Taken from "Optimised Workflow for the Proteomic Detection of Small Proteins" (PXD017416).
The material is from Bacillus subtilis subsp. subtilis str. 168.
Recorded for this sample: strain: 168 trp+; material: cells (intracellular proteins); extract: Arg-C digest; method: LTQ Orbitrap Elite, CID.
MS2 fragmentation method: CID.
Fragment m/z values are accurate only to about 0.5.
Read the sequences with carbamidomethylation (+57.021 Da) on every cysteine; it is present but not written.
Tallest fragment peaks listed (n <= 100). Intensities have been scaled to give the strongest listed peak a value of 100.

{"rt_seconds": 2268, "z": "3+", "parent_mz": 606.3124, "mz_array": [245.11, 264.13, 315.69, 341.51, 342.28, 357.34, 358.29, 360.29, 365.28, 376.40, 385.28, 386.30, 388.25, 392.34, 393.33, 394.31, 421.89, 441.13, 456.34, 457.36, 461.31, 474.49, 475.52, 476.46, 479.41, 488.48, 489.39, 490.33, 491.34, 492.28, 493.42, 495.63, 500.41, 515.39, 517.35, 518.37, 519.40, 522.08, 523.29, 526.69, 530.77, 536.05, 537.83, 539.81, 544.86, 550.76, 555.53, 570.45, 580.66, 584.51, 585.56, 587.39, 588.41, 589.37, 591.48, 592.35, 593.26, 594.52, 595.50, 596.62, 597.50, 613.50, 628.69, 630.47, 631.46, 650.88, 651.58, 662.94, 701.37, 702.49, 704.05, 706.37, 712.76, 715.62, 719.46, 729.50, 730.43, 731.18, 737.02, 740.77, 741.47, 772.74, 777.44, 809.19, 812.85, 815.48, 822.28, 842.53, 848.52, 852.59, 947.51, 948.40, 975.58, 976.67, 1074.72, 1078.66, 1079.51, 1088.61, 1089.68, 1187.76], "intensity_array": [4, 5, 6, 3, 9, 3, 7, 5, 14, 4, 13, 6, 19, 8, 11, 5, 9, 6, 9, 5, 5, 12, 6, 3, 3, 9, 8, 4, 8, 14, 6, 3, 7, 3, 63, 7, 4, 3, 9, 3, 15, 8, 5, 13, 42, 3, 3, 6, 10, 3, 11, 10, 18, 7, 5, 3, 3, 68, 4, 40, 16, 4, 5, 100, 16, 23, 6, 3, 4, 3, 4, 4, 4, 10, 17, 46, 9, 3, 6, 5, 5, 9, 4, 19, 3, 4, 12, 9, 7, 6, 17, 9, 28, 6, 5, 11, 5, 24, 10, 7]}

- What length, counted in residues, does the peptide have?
  Length: 16 residues.

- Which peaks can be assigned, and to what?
  388.25: y3, 517.35: y4, 630.47: y5, 729.50: y6, 365.28: y6(2+), 842.53: y7, 421.89: y7(2+), 809.19: y14(2+), 539.81: y14(3+), 852.59: y15(2+), 461.31: b4, 975.58: b9, 488.48: b9(2+), 1088.61: b10, 544.86: b10(2+), 1187.76: b11, 594.52: b11(2+), 650.88: b12(2+), 715.62: b13(2+), 772.74: b14(2+), 822.28: b15(2+), 585.56: b11-H2O(2+), 518.37: y4 iso1, 631.46: y5 iso1, 730.43: y6 iso1, 976.67: b9 iso1, 1089.68: b10 iso1

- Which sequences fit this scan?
  ISEMKDGDVLVLENVR - 90%

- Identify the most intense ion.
  The ion observed at m/z 630.47 is y5. It represents the last 5 residues (LENVR), charge 1+.

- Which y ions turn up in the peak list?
  y3, y4, y5, y6, y7, y14 and y15.

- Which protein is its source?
  Phosphoglycerate kinase (pgk, P40924), residues 103 to 118.